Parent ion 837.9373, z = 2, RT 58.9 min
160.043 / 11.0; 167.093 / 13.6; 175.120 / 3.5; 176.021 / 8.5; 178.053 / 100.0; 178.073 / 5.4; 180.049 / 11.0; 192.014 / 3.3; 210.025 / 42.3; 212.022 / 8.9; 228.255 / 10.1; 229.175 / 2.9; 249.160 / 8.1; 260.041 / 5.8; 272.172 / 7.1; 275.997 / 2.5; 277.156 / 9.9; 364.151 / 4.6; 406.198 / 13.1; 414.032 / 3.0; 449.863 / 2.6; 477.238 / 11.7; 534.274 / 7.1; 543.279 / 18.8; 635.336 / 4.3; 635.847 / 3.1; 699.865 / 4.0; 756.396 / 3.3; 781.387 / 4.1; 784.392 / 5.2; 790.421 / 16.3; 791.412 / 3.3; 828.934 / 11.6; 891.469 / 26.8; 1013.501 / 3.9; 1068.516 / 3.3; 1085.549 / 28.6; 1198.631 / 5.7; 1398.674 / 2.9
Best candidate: IYEAIH[Carbamidomethyl]TGAYINPR [fairly high]
Elemental formula: C76H115N21O22
Precursor mass error: +4.5 ppm
Backbone bonds with an ion: 10 of 13
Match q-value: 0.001
Residues the ladder does not order: G8-A9, Y10-N12
Explained peaks: y1 175.120, y2 272.172, y7 790.421, y8 891.469, y9 1085.549, y9^2+ 543.279, y10 1198.631, y11^2+ 635.336, y12^2+ 699.865, y13^2+ 781.387, b2 277.156, b3 406.198, b4 477.238, b6 784.392, b9 1013.501, y9-NH3 1068.516, y9-H2O^2+ 534.274, a2 249.160, parent-H2O^2+ 828.934, int YEA 364.151

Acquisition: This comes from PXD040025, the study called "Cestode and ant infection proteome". Source organism: Temnothorax nylanderi. Digestion was done with trypsin. Instrument used: Q Exactive HF. Fragmentation used: HCD.